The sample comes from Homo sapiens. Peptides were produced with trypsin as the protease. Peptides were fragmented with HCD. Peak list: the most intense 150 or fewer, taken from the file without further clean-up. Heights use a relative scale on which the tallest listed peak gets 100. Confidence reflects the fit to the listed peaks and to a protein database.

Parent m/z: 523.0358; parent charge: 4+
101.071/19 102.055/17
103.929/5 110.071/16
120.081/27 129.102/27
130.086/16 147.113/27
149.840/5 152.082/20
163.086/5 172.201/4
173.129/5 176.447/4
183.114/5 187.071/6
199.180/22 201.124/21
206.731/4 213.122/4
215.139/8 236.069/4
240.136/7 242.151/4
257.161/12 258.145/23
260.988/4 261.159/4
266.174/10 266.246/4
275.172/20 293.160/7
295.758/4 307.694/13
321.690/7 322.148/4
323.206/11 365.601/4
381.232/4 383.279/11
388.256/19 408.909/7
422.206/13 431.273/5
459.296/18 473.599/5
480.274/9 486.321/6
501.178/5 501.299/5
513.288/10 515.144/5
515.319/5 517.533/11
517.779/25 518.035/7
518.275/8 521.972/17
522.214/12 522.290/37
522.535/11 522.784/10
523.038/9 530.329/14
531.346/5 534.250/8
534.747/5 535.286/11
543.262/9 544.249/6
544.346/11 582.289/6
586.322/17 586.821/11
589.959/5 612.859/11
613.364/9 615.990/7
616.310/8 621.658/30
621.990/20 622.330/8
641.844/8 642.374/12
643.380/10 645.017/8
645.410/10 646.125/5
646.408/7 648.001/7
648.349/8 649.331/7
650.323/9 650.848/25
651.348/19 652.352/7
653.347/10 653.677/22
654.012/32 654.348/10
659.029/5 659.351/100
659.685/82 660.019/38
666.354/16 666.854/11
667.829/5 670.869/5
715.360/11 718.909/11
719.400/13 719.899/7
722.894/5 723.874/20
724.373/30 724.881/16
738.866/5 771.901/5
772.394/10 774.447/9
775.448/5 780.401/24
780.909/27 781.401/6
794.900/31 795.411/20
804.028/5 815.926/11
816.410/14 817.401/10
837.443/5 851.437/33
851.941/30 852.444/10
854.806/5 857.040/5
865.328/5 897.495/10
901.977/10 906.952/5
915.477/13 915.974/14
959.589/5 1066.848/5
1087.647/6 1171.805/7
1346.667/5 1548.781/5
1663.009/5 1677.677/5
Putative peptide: LLRMQFEQREIDAALQK (secure)
Formula: C91H153N27O27S; Calculated monoisotopic mass: 2088.1150 Da; Precursor error: -0.4 ppm; Cleavages seen: 13 of 16; Protein match: Nexilin (NEXN, Q0ZGT2); Taxon: Homo sapiens; Neutral mass: 2088.114 Da; Stretches of unproven order: M4-Q5, Q8-E10
Peaks accounted for: 101.07 imm. Q, 102.06 imm. E, 120.08 imm. F, 129.10 y_1-H2O+, 130.09 y_1-NH3+, 147.11 y_1+, 187.07 int(DA), 199.18 a_2+, 242.15 int(LQ), 257.16 y_2-H2O+, 258.15 y_2-NH3+, 275.17 y_2+, 321.69 b_5++, 383.28 b_3+, 388.26 y_3+, 459.30 y_4+, 513.29 y_9-H2O++, 523.04 parent++++, 530.33 y_5+, 586.32 y_10++, 586.82 y_10++ iso1, 621.66 y_15+++, 621.99 y_15+++ iso1, 641.84 y_11-H2O++, 642.37 b_5+, 643.38 b_5+ iso1, 648.35 b_16+++, 650.85 y_11++, 651.35 y_11++ iso1, 659.35 y_16+++, 659.69 y_16+++ iso1, 660.02 y_16+++ iso2, 666.35 b_10++, 666.85 b_10++ iso1, 722.89 b_11++, 724.37 y_12++, 724.88 y_12++ iso1, 771.90 b_12-NH3++, 780.40 b_12++, 780.91 b_12++ iso1, 815.93 b_13++, 851.44 b_14++, 851.94 b_14++ iso1, 852.44 b_14++ iso2